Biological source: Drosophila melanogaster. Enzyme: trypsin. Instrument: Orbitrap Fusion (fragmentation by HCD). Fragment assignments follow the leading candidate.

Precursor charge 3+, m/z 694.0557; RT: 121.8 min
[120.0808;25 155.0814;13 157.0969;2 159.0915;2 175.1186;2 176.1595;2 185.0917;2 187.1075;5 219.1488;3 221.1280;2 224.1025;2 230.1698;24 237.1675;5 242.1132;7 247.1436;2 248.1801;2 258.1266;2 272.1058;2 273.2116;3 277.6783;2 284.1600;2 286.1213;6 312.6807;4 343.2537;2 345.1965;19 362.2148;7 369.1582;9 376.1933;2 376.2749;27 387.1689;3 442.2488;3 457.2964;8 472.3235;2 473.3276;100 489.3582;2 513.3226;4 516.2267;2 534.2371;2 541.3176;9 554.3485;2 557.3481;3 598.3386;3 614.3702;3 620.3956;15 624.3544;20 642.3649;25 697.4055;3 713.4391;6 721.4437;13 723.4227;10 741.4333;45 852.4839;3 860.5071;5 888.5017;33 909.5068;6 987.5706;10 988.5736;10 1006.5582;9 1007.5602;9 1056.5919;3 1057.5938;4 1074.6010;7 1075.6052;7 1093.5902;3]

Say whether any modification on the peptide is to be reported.
Yes. On the peptide: a TMT 6/10/11-plex tag on the N-terminus and a TMT 6/10/11-plex tag on K15.

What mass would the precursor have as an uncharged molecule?
Evaluating 3 × (m/z − 1.00728) gives 2079.145 Da.

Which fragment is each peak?
376.27: y1 +K[TMT6plex] | 473.33: y2 +P | 237.17: y2²⁺ | 620.40: y3 +F | 721.44: y4 +T | 852.48: y5 +M | 909.51: y6 +G | 1006.56: y7 +P | 1093.59: y8 +S | 345.20: b1 +[TMT6plex]-D | 442.25: b2 +P | 541.32: b3 +V | 642.36: b4 +T | 741.43: b5 +V | 888.50: b6 +F | 987.57: b7 +V | 1074.60: b8 +S | 624.35: b4-H2O | 723.42: b5-H2O | 1056.59: b8-H2O | 513.32: a3 | 614.37: a4 | 713.44: a5 | 860.51: a6 | 155.08: int. PG | 157.10: int. SP-CO | 185.09: int. SP | 187.11: int. VS | 219.15: int. VF-CO | 224.10: int. SPG-H2O | 242.11: int. SPG | 247.14: int. VF | 284.16: int. VSP | 286.12: int. PGM | 387.17: int. PGMT | 534.24: int. PGMTF | 120.08: imm F | 230.17: intact tag | 988.57: b7 iso1 | 1007.56: y7 iso1 | 1075.61: b8 iso1

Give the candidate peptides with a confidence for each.
[TMT6plex]-DPVTVFVSPGMTFPK[TMT6plex] (99%)

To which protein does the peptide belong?
Carnitine O-Acetyl-Transferase, isoform A (CRAT, Q9VI16), residues 149 to 163; it is shared, with other genes numbering 1.

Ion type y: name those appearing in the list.
y1, y2, y3, y4, y5, y6, y7 and y8.

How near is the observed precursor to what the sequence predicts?
The calculated m/z equals 694.0566; accordingly, the error equals -1.3 ppm.